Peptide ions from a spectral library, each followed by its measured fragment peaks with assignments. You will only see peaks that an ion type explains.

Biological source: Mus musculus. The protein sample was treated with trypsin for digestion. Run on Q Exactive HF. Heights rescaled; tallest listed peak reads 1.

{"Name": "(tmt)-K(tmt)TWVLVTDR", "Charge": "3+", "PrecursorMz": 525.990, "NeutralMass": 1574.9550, "MZ": [230.171, 175.119, 487.316, 437.782, 543.859, 159.092, 603.348, 158.093, 344.742, 702.420, 112.088, 989.543, 273.120, 374.168, 490.263, 387.204], "RelativeIntensity": [1.000, 0.367, 0.187, 0.182, 0.103, 0.074, 0.071, 0.070, 0.070, 0.065, 0.046, 0.041, 0.041, 0.036, 0.033, 0.030], "ion": ["tag ion", "y1", "b4 2+", "b3 2+", "b5 2+", "W immonium", "y5", "y1-NH3", "b2 2+", "y6", "R-NH3 immonium", "y8", "y2-NH3", "y3-NH3", "y4", "int(TWV)"]}
Est. probability: 90%

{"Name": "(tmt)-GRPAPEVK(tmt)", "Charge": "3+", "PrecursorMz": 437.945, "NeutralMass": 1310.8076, "MZ": [426.267, 376.276, 230.171, 475.345, 594.357, 701.440, 604.387, 419.244, 227.103, 837.480, 199.108, 262.164, 820.453, 869.532, 112.088, 351.224, 523.320, 586.378, 222.150, 809.484, 141.103, 287.192, 772.477, 443.294, 169.098, 326.172, 306.195], "RelativeIntensity": [1.000, 0.676, 0.675, 0.517, 0.488, 0.426, 0.291, 0.284, 0.225, 0.195, 0.184, 0.177, 0.174, 0.139, 0.121, 0.114, 0.103, 0.096, 0.091, 0.084, 0.079, 0.078, 0.067, 0.066, 0.064, 0.064, 0.057], "ion": ["b2-NH3", "y1", "tag ion", "y2", "b4-NH3", "y4", "y3", "b6 2+", "int(PE)", "b6", "int(PE-CO)", "b3-NH3 2+", "b6-NH3", "y6", "R-NH3 immonium", "y4 2+", "b3-NH3", "y3-H2O", "b2 2+", "a6", "int(PA-CO)", "b1", "y5", "b2", "int(PA)", "int(PEV)", "b4 2+"]}
Est. probability: 99%

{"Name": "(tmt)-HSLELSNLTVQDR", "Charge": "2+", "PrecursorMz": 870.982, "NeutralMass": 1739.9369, "MZ": [230.171, 175.119, 367.230, 696.389, 1374.726, 454.262, 339.235, 110.072, 1045.566, 1010.549, 567.346, 932.481, 1287.698, 1174.609, 809.477, 158.093, 668.395, 426.267, 439.751, 896.506, 618.321, 401.179, 539.351, 878.498, 436.250, 517.274, 112.088, 496.773, 290.147, 201.124, 731.407, 845.449, 1123.629, 418.206, 273.119, 173.129, 330.166, 549.338], "RelativeIntensity": [1.000, 0.458, 0.263, 0.260, 0.208, 0.178, 0.166, 0.147, 0.129, 0.127, 0.093, 0.090, 0.086, 0.083, 0.081, 0.073, 0.067, 0.062, 0.060, 0.057, 0.049, 0.049, 0.044, 0.043, 0.042, 0.041, 0.040, 0.040, 0.039, 0.039, 0.038, 0.038, 0.038, 0.038, 0.037, 0.037, 0.037, 0.036], "ion": ["tag ion", "y1", "b1", "b4", "y12", "b2", "a1", "H immonium", "y9", "b7", "b3", "y8", "y11", "y10", "b5", "y1-NH3", "a4", "a2", "b6-H2O 2+", "b6", "y5", "y3-NH3", "a3", "b6-H2O", "b2-H2O", "y4", "R-NH3 immonium", "b7-H2O 2+", "y2", "int(SL)", "y6", "y7", "b8", "y3", "y2-NH3", "int(SL-CO)", "int(SLE)", "b3-H2O"]}
Est. probability: 99%